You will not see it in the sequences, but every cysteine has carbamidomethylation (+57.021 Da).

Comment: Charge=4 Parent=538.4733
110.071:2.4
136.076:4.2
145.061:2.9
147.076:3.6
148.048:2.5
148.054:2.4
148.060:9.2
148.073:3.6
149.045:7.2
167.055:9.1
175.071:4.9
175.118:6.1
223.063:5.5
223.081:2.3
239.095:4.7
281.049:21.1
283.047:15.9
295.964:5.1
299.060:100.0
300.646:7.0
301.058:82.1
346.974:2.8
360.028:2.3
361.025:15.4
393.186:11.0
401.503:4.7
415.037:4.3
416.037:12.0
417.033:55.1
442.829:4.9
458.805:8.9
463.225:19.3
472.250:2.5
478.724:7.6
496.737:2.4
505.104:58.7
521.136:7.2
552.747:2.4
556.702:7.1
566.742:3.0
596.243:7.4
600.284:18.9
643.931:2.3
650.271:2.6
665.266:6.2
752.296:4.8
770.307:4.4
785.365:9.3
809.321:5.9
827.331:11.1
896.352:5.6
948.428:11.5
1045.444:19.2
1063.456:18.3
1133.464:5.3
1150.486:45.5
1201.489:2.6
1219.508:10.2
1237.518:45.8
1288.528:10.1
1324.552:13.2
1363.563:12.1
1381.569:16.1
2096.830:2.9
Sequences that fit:
1) GEQHGSSSGSSSS[Formyl]YGQHGSGSR (0.80)
Peak labels: {"175.118": "y1", "463.225": "y5", "600.284": "y6", "300.646": "y6²⁺", "785.365": "y8", "393.186": "y8²⁺", "948.428": "y9", "1063.456": "y10", "1150.486": "y11", "1237.518": "y12", "1324.552": "y13", "1381.569": "y14", "596.243": "b6", "770.307": "b8", "827.331": "b9", "1045.444": "y10-H2O", "1133.464": "y11-NH3", "566.742": "y11-H2O²⁺", "1219.508": "y12-H2O", "1363.563": "y14-H2O", "665.266": "b7-H2O", "752.296": "b8-H2O", "809.321": "b9-H2O", "896.352": "b10-H2O", "110.071": "H immonium", "136.076": "Y immonium"}

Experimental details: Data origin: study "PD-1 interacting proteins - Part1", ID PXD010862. Sample origin: Mus musculus. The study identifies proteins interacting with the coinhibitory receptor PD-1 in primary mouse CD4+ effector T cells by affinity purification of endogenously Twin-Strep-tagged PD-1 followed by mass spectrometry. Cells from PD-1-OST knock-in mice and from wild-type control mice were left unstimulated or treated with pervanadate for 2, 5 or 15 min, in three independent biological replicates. Sample conditions: material: CD4+ effector T cells; extract: Strep-Tactin affinity purification of PD-1 complexes. Cleavage enzyme: trypsin. MS instrument: Orbitrap Fusion Lumos. Fragments with a clear isotope pattern were recalculated as singly charged ions.